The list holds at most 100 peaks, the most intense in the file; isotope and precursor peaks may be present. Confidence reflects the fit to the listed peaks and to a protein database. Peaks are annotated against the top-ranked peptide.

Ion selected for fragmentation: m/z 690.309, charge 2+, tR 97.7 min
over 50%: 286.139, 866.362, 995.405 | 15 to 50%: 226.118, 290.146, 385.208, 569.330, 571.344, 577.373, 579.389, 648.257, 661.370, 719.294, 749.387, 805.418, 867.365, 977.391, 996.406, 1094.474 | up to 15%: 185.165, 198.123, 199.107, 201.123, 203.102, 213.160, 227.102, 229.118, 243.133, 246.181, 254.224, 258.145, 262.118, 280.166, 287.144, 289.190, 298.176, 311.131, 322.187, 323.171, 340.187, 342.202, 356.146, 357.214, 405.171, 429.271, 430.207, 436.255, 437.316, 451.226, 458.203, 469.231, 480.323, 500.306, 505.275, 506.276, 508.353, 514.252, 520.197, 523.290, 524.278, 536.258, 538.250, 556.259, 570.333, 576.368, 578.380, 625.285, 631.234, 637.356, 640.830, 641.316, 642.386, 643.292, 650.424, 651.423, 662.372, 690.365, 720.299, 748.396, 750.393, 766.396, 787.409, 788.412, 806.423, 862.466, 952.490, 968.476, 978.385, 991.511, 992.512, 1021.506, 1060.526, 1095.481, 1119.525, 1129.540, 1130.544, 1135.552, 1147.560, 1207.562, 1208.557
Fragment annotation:
y2 290.146
y3 405.171
y4 520.197
y5 648.257
y6 719.294
y7 866.362
y8 995.405
y9 1094.474
y10 1207.562
b2 286.139
b3 385.208
b4 514.252
y5-NH3 631.234
y8-H2O 977.391
a2 258.145
a3 357.214
internal-LV-CO 185.165
internal-VE-CO 201.123
internal-LV 213.160
internal-VE 229.118
internal-LVE 342.202
b2 isotope 287.144
y6 isotope 720.299
y7 isotope 867.365
y8 isotope 996.406
y9 isotope 1095.481
y10 isotope 1208.557
Possible identities:
#1 (+43.01)-ELVEFAQDDDR: very high
Elemental formula: C57H86N16O24
Calculated monoisotopic mass: 1378.6001 Da
Source protein: Clathrin interactor 1 (CLINT1, Q14677)
Protein positions: 134-144
Precursor neutral mass: 1378.603 Da
Order not shown by the fragments: D10-R11

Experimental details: Derived from Homo sapiens. Sample details: strain: BT-474; material: cultured breast cancer cells; extract: phosphopeptide enrichment; fraction: 2. The digest was prepared with trypsin. MS2 fragmentation method: HCD.